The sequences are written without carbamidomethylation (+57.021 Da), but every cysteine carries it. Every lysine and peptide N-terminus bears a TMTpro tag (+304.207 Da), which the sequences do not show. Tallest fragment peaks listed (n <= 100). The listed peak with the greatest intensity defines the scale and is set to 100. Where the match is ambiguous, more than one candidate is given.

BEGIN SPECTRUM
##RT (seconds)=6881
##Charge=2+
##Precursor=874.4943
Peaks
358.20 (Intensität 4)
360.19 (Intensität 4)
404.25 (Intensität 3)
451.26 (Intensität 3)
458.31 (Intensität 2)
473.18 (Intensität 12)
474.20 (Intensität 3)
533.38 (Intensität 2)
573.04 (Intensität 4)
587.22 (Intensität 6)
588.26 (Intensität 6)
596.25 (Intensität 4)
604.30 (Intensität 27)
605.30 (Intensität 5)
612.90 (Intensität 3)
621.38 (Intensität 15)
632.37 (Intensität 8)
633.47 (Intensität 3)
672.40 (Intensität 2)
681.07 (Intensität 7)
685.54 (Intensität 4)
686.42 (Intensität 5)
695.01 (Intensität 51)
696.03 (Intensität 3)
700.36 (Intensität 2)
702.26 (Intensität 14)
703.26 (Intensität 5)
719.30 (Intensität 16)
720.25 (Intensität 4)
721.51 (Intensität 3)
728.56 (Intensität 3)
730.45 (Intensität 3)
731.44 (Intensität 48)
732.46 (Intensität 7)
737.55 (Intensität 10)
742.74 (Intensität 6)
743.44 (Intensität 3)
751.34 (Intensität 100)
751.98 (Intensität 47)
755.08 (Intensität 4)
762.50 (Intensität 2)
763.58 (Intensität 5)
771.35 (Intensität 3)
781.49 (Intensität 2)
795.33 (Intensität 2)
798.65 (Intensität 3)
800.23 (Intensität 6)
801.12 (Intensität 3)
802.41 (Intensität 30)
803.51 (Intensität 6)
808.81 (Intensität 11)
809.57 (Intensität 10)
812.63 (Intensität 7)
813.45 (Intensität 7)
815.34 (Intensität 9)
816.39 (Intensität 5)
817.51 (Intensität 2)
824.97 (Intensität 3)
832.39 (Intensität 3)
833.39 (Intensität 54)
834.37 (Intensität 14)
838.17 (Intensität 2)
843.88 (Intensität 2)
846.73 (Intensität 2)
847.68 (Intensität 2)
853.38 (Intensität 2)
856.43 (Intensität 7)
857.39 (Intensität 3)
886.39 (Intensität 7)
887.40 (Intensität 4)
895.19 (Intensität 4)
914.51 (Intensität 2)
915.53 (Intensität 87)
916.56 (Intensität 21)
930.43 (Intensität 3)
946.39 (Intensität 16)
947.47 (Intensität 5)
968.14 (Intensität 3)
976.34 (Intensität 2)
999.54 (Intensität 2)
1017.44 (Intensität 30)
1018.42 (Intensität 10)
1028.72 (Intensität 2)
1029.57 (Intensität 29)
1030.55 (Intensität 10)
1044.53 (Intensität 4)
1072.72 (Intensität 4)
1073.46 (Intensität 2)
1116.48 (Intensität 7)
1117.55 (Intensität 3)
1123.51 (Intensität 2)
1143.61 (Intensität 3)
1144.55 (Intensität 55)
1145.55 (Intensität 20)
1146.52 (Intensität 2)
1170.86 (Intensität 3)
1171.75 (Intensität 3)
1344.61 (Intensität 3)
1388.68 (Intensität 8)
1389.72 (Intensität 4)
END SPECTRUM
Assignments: 360.19 y3, 404.25 b1, 604.30 y5, 605.30 y5 isotope, 632.37 b3, 633.47 b3 isotope, 719.30 y6, 720.25 y6 isotope, 731.44 b4, 732.46 b4 isotope, 802.41 b5, 803.51 b5 isotope, 815.34 y7-H2O, 833.39 y7, 834.37 y7 isotope, 915.53 b6, 916.56 b6 isotope, 946.39 y8, 947.47 y8 isotope, 999.54 y9-H2O, 1017.44 y9, 1018.42 y9 isotope, 1029.57 b7, 1030.55 b7 isotope, 1144.55 b8, 1145.55 b8 isotope, 1344.61 y12, 1388.68 b10, 1389.72 b10 isotope
Candidate sequences: {"VDIVAINDPFIDL": 0.99}
Modified residues: only the fixed ones; Chemical formula: C75[13C]7H131N15[15N]2O24; Explained intensity: 52%; Protein: Glyceraldehyde-3-phosphate dehydrogenase (GAPDH, P04406); Position in protein: 28-40; Neutral mass: 1746.974 Da

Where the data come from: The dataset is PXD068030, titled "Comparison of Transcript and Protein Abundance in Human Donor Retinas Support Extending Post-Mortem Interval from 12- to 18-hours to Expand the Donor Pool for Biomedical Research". This one is from Homo sapiens. Recorded for this sample: material: retina (macular punch inferior to fovea); mixed in multiplex: post-mortem interval 12 h and 18 h, 7 donors; fraction: high pH fraction 24% acetonitrile. The proteins were cleaved with trypsin. These are CID spectra acquired on Orbitrap Eclipse. Fragment tolerance: 0.5 m/z.